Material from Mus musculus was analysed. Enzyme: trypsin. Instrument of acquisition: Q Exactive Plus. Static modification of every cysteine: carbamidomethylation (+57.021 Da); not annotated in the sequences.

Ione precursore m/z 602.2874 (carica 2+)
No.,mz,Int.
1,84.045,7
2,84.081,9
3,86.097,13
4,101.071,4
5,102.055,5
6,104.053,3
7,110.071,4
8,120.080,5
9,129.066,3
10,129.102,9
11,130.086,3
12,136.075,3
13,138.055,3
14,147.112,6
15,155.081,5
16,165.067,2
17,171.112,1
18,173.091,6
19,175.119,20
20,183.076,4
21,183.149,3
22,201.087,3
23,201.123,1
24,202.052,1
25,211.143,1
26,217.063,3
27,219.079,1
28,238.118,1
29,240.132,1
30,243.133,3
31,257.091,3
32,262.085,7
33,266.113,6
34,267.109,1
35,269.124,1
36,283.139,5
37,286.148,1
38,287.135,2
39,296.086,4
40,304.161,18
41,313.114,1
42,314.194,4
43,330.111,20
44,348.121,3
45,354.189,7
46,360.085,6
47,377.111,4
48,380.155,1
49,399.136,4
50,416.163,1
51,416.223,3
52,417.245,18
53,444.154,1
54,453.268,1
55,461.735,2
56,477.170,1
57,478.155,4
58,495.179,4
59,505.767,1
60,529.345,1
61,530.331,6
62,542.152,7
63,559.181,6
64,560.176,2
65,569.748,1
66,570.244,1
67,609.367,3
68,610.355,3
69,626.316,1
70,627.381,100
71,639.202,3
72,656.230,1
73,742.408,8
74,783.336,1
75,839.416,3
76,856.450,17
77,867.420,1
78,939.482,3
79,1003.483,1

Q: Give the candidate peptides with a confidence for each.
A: EAM[Oxidation]NDPLLER (prob. 99%)

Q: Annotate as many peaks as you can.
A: 84.045 immonium E-H2O, 86.097 immonium L/I, 102.055 a1, 104.053 immonium M, 173.091 a2, 175.119 y1, 183.076 b2-H2O, 183.149 int(PL-CO), 201.087 b2, 211.143 int(PL), 219.079 int(AM[Oxidation]), 243.133 int(LE), 262.085 int(M[Oxidation]N), 286.148 y2-H2O, 287.135 y2-NH3, 304.161 y2, 314.194 y5 2+, 330.111 b3-H2O, 348.121 b3, 377.111 int(M[Oxidation]ND), 417.245 y3, 444.154 b4-H2O, 453.268 int(PLLE), 530.331 y4, 559.181 b5-H2O, 609.367 y5-H2O, 610.355 y5-NH3, 627.381 y5, 656.230 b6-H2O, 742.408 y6, 839.416 y7-NH3, 856.450 y7, 939.482 y8-CH4SO, 1003.483 y8

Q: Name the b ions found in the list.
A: b2 and b3.

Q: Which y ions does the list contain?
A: y1, y2, y3, y4, y5, y6, y7 and y8.

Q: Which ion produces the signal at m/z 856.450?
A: Identity of m/z 856.450: y7 - the last 7 residues (NDPLLER), charge 1+.

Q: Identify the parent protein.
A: ATP-dependent RNA helicase DHX15 (Dhx15, O35286), residues 244 to 253.